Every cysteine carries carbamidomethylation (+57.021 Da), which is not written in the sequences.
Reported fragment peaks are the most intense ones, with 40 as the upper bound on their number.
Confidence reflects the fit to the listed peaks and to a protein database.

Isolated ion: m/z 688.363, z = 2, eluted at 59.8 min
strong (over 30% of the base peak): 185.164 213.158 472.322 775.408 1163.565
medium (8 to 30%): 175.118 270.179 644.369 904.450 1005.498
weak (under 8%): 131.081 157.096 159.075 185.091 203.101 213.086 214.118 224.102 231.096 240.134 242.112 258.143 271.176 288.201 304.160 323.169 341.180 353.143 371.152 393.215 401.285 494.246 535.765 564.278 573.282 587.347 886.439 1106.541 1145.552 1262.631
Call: IVGTTEMGDAILR
Confidence: 0.99
Modified residues: none
Molecular formula: C58H102N16O20S
Theoretical neutral mass: 1374.7177 Da
Intensity explained: 92%
Cleavages seen: 12 of 12
Protein's organism: Nitrospira moscoviensis
Annotation:
131.081: internal-GT-CO
157.096: internal-VG
159.075: internal-GT
175.118: y1
185.091: internal-TT-H2O
185.164: a2
203.101: internal-TT
213.086: internal-TE-H2O
213.158: b2
231.096: internal-TE
240.134: internal-VGT-H2O
258.143: internal-VGT
270.179: b3
271.176: y2-NH3
288.201: y2
401.285: y3
472.322: y4
494.246: y9-H2O(2+)
573.282: y11-H2O(2+)
587.347: y5
644.369: y6
775.408: y7
886.439: y8-H2O
904.450: y8
1005.498: y9
1106.541: y10
1145.552: y11-H2O
1163.565: y11
1262.631: y12

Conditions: Species sampled: Nitrospira moscoviensis. Experimental condition: run type: fraction series; strain: M-1; genome: NZ_CP011801.1; material: cells; medium: NOB mineral salts medium with nitrite; setting: membrane bioreactor, steady state; extract: soluble protein fraction, high pH reversed-phase fractionated; fraction: high pH fraction 5. The peptides come from proteins digested with trypsin. MS/MS acquired on Q Exactive.